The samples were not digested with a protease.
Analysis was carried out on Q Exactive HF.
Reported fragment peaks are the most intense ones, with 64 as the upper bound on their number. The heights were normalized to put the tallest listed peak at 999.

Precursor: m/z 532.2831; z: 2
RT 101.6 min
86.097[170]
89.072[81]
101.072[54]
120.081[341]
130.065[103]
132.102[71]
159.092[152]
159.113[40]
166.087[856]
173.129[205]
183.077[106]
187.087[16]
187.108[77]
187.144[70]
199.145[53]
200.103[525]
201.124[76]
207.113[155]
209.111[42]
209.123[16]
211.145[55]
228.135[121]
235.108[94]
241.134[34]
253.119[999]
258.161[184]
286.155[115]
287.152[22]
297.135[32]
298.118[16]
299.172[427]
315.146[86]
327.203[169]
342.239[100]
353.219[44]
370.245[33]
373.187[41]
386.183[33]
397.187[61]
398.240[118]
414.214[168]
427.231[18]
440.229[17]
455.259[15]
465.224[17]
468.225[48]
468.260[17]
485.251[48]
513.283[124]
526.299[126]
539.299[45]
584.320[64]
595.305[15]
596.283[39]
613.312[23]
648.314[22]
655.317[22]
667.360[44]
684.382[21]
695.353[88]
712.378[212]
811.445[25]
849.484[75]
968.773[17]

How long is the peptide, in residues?
9 residues.

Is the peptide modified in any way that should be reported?
No, nothing to report.

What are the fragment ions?
166.087 → y1
253.119 → y2
200.103 → b2
299.172 → b3
398.240 → b4
526.299 → b5
712.378 → b6
811.445 → b7
235.108 → y2-H2O
648.314 → y5-H2O
183.077 → b2-NH3
695.353 → b6-NH3
370.245 → a4
684.382 → a6
159.113 → VS-CO internal
187.108 → VS internal
199.145 → VV internal
228.135 → QV internal
258.161 → WV-CO internal
286.155 → WV internal
287.152 → QW-CO internal
315.146 → QW internal
327.203 → QVV internal
373.187 → WVS internal
414.214 → VQW internal
455.259 → QVVQ internal
513.283 → VVQW internal
101.072 → Imm-Q
120.081 → Imm-F
159.092 → Imm-W

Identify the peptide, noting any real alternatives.
#1 AQVVQWVSF - 99%

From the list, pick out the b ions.
b2, b3, b4, b5, b6 and b7.

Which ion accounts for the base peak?
m/z: 253.119 | Ion: y2 | Description: the last 2 residues (SF), charge 1+

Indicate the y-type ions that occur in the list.
y1 and y2.